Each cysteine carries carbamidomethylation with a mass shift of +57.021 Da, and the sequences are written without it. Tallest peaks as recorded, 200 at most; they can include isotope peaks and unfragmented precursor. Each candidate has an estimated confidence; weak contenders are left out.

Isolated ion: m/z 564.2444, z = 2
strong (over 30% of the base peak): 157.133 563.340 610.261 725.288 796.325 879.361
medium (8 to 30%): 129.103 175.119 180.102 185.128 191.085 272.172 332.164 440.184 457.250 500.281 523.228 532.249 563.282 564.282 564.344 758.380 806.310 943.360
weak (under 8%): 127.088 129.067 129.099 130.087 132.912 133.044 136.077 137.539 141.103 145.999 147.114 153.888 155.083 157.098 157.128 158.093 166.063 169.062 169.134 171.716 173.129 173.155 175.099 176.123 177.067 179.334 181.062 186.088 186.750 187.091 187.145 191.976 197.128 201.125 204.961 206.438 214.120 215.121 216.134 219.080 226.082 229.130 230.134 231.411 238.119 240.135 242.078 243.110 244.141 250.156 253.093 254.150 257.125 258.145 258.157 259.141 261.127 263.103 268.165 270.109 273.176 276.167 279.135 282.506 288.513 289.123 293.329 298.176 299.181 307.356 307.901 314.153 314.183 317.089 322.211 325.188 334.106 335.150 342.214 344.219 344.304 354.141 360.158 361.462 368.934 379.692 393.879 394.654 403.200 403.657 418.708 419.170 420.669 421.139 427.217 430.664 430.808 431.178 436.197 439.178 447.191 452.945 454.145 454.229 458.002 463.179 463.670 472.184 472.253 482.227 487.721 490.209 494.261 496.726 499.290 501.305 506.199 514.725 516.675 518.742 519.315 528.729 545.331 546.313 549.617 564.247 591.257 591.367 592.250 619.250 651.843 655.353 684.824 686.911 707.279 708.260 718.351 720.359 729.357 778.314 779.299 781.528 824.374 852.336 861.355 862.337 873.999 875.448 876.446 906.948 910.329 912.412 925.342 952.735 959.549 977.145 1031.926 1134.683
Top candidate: ALM[+15.9949]ADSSCTR
ID confidence: high, 99%
Mods: oxidation on M3; Elemental formula: C42H74N14O18S2; Precursor neutral mass: 1126.474 Da; Residues whose order the peaks leave open: none
What each peak is:
- C(cam) immonium, 133.044
- a2, 157.133
- y1-NH3, 158.093
- y1, 175.119
- y1 iso1, 176.123
- b2, 185.128
- M[+15.9949]A-CO internal, 191.085
- M[+15.9949]A internal, 219.080
- y2-H2O, 258.157
- y2-NH3, 259.141
- LM[+15.9949] internal, 261.127
- b3-CH4SO, 268.165
- y2, 276.167
- b3-H2O, 314.153
- b3, 332.164
- M[+15.9949]AD internal, 334.106
- y6-H2O++, 354.141
- b4, 403.200
- y3-NH3, 419.170
- M[+15.9949]ADS internal, 421.139
- y3, 436.197
- y8-CH4SO++, 440.184
- LM[+15.9949]AD internal, 447.191
- b5-CH4SO, 454.229
- y8-H2O++, 463.179
- y8-NH3++, 463.670
- y8++, 472.184
- y9-CH4SO++, 496.726
- y4-NH3, 506.199
- y4, 523.228
- y9++, 528.729
- parent-CH4SO++, 532.249
- parent++, 564.247
- y5-H2O, 592.250
- y5, 610.261
- y6-H2O, 707.279
- y6-NH3, 708.260
- y6, 725.288
- y7-H2O, 778.314
- y7-NH3, 779.299
- y7, 796.325
- y8-CH4SO, 879.361
- y8-H2O, 925.342
- y8, 943.360

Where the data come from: Sample source (organism): Homo sapiens. Recorded for this sample: clinical group: histologically normal; time: fetal; material: gut; extract: basic reversed-phase peptide fractionation; method: basic reversed-phase fractionation, LTQ Orbitrap Elite; fraction: 18. Frag. method: HCD.